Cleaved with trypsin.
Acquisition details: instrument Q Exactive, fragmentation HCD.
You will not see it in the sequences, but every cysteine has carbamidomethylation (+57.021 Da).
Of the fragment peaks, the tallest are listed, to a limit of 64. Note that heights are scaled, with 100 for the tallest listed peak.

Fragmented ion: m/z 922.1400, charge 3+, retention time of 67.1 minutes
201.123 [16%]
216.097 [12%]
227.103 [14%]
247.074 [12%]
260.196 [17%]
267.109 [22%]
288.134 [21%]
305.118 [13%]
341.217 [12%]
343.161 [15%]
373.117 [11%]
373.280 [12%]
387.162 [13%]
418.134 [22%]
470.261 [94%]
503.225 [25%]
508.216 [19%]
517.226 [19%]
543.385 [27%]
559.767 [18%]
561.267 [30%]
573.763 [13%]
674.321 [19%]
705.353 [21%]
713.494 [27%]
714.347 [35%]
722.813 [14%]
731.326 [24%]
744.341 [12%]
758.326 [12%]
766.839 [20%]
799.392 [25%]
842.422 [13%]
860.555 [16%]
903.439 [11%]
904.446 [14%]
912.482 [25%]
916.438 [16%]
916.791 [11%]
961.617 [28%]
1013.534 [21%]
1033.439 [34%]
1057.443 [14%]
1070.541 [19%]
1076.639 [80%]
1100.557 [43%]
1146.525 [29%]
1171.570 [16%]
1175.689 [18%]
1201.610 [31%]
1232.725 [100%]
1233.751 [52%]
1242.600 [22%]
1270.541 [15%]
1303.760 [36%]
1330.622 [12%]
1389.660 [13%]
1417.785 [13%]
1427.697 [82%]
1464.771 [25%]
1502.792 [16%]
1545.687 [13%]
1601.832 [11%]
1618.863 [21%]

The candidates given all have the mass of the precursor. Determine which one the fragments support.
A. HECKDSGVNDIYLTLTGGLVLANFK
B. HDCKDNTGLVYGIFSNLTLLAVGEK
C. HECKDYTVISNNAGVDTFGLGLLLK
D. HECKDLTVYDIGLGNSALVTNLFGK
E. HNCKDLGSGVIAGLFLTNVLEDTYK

Option C. b and y ions matched in the spectrum: 1 for A, 0 for B, 19 for C, 4 for D and 0 for E.

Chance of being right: 99%
Identified fragments: y2 +LK (260.20), y3 +L (373.28), y5 +GL (543.39), y7 +GL (713.49), y8 +F (860.56), y9 +T (961.62), y10 +D (1076.64), y11 +V (1175.69), y12 +G (1232.73), y13 +A (1303.76), y14 +N (1417.79), y16 +SN (1618.86), b2 +HE (267.11), b8 (1033.44), b8(2+) (517.23), b9 +I (1146.53), b9(2+) (573.76), b12(2+) +SNN (731.33), b13(2+) +A (766.84), y16-17 (1601.83), b8-18(2+) (508.22), b12-17(2+) (722.81), b13-17(2+) (758.33), int GLGL (341.22), int AGVD (343.16), int SNNA (387.16)